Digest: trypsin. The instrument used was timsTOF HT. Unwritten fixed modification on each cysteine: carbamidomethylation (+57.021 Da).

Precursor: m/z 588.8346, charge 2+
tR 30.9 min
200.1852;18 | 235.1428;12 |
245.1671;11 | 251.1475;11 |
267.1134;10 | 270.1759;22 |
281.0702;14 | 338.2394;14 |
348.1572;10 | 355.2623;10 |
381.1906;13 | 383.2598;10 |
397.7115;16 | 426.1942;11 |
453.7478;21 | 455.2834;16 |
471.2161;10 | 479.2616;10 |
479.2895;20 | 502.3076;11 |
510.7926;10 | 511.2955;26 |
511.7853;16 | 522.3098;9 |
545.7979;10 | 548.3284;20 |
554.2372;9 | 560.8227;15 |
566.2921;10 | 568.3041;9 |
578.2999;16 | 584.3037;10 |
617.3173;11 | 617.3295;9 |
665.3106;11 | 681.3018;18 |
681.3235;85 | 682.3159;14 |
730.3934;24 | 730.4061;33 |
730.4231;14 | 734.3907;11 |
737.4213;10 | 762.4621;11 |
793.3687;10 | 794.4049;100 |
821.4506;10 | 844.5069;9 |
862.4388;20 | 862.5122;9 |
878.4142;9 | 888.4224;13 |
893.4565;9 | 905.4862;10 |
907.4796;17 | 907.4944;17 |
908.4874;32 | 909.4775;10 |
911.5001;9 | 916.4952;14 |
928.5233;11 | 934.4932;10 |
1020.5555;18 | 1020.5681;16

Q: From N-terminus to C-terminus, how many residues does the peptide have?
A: 11 residues long.

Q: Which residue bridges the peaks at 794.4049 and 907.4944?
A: The step is 113.0895; leucine or isoleucine (L/I) has residue mass 113.0841 and matches it.

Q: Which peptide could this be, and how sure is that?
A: GVLLIDSGM(ox)KK
Probability correct: 99%

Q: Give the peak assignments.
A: 794.4049 = y7, 681.3235 = y6, 730.4061 = y7-CH4SO, 270.1759 = b3, 907.4944 = y8, 455.2834 = int(LLID), 1020.5681 = y9, 397.7115 = y7(2+), 383.2598 = b4, 510.7926 = y9(2+), 566.2921 = y5, 479.2616 = y4, 737.4213 = b8-H2O